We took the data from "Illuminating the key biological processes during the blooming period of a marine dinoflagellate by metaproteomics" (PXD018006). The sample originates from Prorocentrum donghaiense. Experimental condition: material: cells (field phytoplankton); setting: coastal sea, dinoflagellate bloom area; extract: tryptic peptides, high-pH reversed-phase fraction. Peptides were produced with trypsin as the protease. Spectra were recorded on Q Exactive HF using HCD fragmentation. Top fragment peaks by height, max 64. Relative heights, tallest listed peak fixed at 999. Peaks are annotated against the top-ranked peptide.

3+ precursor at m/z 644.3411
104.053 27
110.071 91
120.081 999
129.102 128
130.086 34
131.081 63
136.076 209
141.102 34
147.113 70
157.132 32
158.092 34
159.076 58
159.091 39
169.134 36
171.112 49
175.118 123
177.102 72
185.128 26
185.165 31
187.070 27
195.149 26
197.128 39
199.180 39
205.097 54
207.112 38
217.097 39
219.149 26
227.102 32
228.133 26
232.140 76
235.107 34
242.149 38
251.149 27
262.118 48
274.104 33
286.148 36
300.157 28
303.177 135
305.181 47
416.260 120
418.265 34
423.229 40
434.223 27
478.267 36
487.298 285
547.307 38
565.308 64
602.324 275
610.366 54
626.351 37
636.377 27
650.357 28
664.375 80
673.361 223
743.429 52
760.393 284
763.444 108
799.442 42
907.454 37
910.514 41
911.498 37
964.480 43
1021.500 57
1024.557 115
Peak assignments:
H immonium: 110.071
F immonium: 120.081
int SA-CO: 131.081
int AL-CO: 157.132
y1-NH3: 158.092
int SA: 159.076
b2: 171.112
y1: 175.118
int FG-CO: 177.102
int AL: 185.128
int AD: 187.070
int FG: 205.097
int FS-CO: 207.112
int FS-H2O: 217.097
int GAV: 228.133
y2: 232.140
int FS: 235.107
b3: 242.149
int FGG: 262.118
int SAD: 274.104
y3-NH3: 286.148
int DAL: 300.157
y3: 303.177
y4: 416.260
y5: 487.298
b6: 565.308
y6: 602.324
a7: 636.377
b7: 664.375
y7: 673.361
y8: 760.393
b8: 763.444
y9: 907.454
b9: 910.514
y10: 964.480
y11: 1021.500
b11: 1024.557
Proposed sequence: IGAVHSVVFGGFSADALAGR
Conf.: 0.99
Modified residues: none
Molecular formula: C87H135N25O25
Calculated mass: 1930.0061 Da
Precursor mass error: -2.4 ppm
Bond coverage: 16 of 19
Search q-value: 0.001
Observed mass: 1930.001 Da
Order not shown by the fragments: I1-G2, V4-S6